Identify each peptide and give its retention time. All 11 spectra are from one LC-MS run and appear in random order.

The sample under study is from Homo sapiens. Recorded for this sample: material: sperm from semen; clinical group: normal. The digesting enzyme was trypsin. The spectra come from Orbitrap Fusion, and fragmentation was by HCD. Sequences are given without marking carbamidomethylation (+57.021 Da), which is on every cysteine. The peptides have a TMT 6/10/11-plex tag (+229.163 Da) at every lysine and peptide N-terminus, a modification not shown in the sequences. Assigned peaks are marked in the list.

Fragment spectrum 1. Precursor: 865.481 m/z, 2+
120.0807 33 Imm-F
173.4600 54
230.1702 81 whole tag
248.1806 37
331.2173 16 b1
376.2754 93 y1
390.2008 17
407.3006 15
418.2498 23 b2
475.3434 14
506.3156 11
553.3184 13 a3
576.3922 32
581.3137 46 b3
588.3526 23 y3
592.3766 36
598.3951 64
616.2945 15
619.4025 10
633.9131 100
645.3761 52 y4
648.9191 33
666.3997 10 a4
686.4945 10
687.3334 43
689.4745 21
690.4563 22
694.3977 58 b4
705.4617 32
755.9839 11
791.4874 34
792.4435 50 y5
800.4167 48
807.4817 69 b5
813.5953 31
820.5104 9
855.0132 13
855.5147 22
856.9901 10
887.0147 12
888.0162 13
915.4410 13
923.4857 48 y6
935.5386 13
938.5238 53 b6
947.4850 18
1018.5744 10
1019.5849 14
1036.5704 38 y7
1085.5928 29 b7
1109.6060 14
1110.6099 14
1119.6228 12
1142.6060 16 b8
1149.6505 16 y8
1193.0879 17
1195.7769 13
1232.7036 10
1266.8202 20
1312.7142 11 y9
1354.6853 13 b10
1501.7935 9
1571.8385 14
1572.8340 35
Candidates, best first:
1) TSYIIMFGPDK - 99%
RT (min): 31.7

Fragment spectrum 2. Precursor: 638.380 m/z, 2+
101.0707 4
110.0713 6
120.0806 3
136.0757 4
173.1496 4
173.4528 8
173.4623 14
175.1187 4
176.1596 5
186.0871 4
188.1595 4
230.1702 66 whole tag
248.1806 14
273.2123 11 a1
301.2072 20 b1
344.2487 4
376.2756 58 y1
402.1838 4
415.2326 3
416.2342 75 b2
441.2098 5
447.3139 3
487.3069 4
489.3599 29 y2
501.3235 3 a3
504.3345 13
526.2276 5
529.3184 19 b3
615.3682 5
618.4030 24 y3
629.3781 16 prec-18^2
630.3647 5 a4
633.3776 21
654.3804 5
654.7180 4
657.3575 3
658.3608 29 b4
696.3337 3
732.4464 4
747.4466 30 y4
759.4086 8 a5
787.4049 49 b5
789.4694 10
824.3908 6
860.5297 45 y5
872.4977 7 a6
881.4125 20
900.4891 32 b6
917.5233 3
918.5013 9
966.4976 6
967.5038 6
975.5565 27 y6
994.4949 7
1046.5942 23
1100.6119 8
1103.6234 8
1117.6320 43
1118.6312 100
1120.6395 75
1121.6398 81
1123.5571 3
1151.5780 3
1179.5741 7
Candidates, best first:
1) ADIEEIK - 99%
RT (min): 21.6

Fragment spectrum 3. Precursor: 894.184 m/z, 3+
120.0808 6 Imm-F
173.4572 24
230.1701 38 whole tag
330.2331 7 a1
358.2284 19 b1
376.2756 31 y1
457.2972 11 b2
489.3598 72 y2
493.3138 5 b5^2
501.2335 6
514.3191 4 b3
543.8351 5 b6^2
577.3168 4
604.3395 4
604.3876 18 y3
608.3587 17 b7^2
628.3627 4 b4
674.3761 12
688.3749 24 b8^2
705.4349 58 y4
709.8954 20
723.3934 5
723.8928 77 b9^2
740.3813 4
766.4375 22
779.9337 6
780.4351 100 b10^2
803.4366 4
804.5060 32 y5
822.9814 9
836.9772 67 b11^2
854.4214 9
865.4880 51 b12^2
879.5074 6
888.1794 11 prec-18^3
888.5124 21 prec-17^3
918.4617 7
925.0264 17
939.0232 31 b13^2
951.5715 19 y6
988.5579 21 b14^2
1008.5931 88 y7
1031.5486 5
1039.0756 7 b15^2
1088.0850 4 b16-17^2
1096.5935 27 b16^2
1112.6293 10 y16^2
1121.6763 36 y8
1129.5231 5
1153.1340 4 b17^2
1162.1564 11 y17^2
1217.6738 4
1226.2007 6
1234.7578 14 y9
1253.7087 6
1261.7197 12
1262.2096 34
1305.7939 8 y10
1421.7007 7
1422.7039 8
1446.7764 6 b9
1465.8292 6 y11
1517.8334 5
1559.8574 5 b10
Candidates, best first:
1) QVGNKTECALLGFVTDLK - 99%
RT (min): 34.0

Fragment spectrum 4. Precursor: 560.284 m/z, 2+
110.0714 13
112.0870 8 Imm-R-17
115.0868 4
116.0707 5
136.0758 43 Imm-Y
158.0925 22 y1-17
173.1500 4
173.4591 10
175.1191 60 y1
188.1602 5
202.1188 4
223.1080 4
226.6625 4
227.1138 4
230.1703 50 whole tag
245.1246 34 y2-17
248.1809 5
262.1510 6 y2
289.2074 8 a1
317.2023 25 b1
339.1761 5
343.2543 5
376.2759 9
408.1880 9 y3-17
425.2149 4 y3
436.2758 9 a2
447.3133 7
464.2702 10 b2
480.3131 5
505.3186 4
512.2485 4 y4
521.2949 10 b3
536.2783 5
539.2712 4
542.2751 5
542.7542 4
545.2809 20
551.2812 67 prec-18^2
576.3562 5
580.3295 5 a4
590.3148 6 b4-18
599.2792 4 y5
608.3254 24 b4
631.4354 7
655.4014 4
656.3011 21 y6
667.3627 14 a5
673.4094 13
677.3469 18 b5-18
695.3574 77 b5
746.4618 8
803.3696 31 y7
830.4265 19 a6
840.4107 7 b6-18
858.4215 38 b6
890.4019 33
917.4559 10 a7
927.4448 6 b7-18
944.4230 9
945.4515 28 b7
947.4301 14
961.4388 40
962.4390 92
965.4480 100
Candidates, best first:
1) SFGSSYSR - 99%
RT (min): 15.8

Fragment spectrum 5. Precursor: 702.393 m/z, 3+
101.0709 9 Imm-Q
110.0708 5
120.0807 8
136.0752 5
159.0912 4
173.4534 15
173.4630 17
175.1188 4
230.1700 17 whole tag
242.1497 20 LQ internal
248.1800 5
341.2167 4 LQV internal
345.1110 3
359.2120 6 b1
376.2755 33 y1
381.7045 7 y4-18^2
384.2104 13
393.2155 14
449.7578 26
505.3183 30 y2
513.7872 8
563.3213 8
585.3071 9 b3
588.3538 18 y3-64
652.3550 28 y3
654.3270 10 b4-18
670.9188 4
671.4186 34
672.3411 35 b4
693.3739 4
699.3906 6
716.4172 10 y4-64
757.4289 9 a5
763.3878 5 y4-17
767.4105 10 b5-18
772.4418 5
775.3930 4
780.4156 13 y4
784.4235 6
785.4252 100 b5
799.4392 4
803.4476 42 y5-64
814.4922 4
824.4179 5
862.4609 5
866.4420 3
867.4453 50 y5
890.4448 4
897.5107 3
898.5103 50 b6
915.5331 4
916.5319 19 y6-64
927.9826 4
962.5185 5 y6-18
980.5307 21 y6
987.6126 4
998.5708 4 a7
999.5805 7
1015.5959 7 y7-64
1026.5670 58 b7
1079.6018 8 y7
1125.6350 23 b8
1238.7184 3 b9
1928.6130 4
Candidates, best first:
1) EPESILQVLSQM(ox)EK - 99%
RT (min): 33.6

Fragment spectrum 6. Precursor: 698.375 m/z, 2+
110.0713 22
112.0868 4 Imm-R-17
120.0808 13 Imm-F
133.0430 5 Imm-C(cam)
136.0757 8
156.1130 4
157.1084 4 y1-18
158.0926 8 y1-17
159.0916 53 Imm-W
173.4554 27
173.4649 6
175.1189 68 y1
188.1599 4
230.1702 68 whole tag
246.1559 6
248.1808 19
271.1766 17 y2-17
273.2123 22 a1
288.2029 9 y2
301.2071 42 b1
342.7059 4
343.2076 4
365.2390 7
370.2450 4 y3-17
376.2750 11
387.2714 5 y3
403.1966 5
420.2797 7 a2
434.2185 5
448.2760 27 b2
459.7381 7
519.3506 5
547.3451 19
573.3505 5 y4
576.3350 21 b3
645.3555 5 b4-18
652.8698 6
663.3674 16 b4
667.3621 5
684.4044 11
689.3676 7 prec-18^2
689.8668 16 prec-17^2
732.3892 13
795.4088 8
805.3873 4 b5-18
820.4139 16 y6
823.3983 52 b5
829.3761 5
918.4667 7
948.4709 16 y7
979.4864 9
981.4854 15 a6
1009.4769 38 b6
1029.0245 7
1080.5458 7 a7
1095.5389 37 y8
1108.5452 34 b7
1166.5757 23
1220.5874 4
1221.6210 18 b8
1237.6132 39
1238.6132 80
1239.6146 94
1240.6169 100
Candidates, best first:
1) AFQSCWVLR - 99%
RT (min): 28.2

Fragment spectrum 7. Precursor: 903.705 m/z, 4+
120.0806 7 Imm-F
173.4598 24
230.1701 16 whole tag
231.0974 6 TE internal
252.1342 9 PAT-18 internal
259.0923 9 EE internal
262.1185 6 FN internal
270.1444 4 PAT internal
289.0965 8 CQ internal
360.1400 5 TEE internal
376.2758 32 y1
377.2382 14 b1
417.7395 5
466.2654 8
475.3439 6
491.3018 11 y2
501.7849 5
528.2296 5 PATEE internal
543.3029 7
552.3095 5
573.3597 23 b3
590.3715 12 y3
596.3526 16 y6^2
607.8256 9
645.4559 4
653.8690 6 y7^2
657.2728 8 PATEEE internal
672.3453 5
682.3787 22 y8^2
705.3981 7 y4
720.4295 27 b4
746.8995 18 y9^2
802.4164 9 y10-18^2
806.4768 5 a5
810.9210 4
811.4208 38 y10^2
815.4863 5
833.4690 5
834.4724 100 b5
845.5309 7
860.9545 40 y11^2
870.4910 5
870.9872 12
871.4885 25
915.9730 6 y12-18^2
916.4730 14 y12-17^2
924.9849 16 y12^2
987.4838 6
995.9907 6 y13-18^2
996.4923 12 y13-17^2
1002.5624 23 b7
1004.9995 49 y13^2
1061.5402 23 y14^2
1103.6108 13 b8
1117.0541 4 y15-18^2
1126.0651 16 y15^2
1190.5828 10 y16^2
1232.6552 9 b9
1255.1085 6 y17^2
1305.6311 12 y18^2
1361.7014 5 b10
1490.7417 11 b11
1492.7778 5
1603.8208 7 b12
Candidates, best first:
1) FPVFNPATEEELCQVEEGDKEDVDK - 99%
RT (min): 32.5

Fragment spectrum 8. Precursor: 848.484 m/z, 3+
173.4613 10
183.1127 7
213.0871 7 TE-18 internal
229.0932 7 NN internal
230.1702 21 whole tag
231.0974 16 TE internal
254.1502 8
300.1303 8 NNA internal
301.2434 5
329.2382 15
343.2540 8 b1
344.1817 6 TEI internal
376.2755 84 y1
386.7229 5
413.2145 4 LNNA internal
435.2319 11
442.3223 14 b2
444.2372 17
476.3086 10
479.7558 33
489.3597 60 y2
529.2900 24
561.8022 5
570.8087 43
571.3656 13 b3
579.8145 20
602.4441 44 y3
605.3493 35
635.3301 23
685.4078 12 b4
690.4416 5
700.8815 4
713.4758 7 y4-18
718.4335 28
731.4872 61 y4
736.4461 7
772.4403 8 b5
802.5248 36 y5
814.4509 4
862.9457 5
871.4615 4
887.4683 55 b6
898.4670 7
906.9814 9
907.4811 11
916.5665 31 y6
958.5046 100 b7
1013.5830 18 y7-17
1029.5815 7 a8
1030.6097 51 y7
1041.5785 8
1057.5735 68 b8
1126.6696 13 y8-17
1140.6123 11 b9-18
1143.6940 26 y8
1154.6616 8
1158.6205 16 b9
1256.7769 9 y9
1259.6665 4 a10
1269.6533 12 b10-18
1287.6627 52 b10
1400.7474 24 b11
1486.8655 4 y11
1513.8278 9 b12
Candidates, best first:
1) IVENSDAVTEILNNAELLK - 99%
RT (min): 35.8

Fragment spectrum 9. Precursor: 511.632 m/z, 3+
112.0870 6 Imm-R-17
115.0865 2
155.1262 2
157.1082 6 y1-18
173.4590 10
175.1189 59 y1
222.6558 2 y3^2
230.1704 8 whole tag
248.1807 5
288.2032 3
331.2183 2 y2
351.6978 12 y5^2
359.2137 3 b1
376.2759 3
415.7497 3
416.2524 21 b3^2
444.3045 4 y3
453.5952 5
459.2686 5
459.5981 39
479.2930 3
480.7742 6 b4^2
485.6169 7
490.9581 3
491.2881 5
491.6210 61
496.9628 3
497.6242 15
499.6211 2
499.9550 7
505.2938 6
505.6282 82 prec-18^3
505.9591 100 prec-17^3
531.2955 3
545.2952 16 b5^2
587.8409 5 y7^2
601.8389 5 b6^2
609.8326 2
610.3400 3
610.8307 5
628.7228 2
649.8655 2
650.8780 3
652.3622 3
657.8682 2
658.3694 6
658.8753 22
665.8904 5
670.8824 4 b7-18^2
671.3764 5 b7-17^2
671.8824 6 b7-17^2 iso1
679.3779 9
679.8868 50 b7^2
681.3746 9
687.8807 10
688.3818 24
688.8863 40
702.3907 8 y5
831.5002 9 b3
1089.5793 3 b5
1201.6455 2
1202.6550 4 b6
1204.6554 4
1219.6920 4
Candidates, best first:
1) EKDEELRR - 99%
RT (min): 10.6

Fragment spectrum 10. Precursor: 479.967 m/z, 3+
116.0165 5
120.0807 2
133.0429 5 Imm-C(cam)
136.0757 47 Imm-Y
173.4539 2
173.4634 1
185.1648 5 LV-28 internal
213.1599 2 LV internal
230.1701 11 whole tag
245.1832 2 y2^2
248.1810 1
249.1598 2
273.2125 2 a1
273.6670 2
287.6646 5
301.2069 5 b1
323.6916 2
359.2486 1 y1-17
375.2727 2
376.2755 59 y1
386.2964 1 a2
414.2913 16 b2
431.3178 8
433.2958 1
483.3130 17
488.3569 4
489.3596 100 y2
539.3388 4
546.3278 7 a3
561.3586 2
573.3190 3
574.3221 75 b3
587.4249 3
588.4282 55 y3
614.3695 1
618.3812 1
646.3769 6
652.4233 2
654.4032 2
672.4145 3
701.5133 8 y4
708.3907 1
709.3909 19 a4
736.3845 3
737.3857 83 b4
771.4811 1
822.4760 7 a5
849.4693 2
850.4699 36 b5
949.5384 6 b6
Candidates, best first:
1) ALCYLVLK - 99%
RT (min): 31.8

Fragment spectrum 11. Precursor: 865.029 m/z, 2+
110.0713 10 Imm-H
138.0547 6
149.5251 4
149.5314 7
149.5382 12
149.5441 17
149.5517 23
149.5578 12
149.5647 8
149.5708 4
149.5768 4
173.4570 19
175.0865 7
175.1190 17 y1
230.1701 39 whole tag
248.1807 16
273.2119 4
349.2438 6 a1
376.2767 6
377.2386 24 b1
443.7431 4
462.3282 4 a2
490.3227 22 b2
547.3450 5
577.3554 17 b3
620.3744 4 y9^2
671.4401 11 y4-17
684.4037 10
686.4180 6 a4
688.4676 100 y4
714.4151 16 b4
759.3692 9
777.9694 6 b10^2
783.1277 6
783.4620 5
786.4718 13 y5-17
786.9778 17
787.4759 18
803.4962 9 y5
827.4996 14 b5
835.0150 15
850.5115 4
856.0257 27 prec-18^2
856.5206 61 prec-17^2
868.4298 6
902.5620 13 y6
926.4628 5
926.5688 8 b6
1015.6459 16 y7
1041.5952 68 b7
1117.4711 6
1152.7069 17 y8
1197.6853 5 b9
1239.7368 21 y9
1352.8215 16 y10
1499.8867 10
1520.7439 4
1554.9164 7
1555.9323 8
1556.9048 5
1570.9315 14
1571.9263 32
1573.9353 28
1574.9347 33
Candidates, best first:
1) FLSHLVDGVKR - 99%
RT (min): 25.2